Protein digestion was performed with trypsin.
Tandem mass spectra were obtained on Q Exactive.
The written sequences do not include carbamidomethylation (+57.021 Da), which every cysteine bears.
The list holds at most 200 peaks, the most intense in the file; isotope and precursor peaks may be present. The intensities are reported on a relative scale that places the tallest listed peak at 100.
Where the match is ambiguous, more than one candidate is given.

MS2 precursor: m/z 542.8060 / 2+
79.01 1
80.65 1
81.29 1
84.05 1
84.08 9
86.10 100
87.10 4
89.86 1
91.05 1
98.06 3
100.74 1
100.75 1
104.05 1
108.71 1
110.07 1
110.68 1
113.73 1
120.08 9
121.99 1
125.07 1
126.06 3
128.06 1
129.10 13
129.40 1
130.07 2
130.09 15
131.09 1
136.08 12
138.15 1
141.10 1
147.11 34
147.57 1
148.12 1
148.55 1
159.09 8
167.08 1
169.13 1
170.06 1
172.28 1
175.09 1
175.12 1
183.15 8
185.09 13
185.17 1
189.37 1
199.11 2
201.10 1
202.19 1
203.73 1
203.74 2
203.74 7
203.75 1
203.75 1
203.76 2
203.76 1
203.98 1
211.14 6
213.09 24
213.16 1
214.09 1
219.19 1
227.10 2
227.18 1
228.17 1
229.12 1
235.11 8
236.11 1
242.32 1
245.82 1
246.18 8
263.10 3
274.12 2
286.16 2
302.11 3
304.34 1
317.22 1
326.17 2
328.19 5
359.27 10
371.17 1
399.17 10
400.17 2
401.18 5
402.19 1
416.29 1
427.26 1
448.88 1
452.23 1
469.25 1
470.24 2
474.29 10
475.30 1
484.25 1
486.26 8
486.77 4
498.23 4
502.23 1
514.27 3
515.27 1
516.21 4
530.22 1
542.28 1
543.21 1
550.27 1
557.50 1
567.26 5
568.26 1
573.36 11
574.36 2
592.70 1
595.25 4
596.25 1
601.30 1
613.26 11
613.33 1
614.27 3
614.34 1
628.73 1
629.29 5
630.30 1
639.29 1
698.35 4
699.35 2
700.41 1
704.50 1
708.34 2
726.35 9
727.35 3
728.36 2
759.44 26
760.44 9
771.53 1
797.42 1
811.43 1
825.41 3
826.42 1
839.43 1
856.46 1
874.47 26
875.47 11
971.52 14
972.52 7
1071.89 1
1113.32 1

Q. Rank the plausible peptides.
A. IPDWVDLVK (confidence 99%)

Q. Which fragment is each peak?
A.
84.08,Imm-K-17
86.10,Imm-L/I
87.10,Imm-L/I M+1
129.10,y1-18
130.09,y1-17
131.09,y1-17 M+1
147.11,y1
148.12,y1 M+1
159.09,Imm-W
183.15,a2
185.09,internal PD-28
185.17,internal LV-28
211.14,b2
213.09,internal PD
213.16,internal LV
214.09,internal PD M+1
228.17,y2-18
229.12,internal DL
246.18,y2
274.12,internal DW-28
286.16,internal WV
302.11,internal DW
326.17,b3
328.19,internal VDL
359.27,y3
399.17,internal PDW
400.17,internal PDW M+1
401.18,internal DWV
402.19,internal DWV M+1
427.26,internal VDLV
474.29,y4
475.30,y4 M+1
486.26,y8^2+
486.77,y8^2+ M+1
498.23,internal PDWV
514.27,internal WVDL
515.27,internal WVDL M+1
516.21,internal DWVD
573.36,y5
574.36,y5 M+1
613.26,internal PDWVD
614.27,internal PDWVD M+1
698.35,a6
699.35,a6 M+1
708.34,b6-18
726.35,b6
727.35,b6 M+1
759.44,y6
760.44,y6 M+1
811.43,a7
839.43,b7
856.46,y7-18
874.47,y7
875.47,y7 M+1
971.52,y8
972.52,y8 M+1

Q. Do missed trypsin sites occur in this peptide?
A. It has none.